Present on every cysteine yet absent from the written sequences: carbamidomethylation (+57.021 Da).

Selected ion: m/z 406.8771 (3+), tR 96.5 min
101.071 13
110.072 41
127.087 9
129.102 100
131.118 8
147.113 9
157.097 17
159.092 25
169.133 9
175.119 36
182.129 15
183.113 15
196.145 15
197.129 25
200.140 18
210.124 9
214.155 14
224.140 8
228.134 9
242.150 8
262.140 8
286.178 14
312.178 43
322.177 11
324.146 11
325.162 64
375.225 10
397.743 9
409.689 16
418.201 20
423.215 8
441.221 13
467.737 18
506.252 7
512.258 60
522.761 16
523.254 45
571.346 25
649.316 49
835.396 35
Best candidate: (carb)-IQVWHAEHR
Conf.: very strong, 99%
Alternative assignments: none
PTMs: carbamylation on the N-terminus | Theoretical neutral mass: 1217.6054 Da | Precursor error: +3.3 ppm | Matched intensity: 72% | Cleavages seen: 8 of 8 | Protein's organism: Homo sapiens
Fragment annotation:
ion	m/z
Q immonium	101.071
H immonium	110.072
a1	129.102
b1	157.097
W immonium	159.092
y1	175.119
QV-CO internal	200.140
QV internal	228.134
y2	312.178
WH internal	324.146
y5²⁺	325.162
y6-NH3²⁺	409.689
y6²⁺	418.201
y3-H2O	423.215
y3	441.221
y7²⁺	467.737
y4	512.258
y8-NH3²⁺	523.254
y5	649.316
y6	835.396

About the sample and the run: Sample from Homo sapiens. Experimental condition: material: cell line; strain: KURAMOCHI. Digested with trypsin. Fragmentation type: HCD.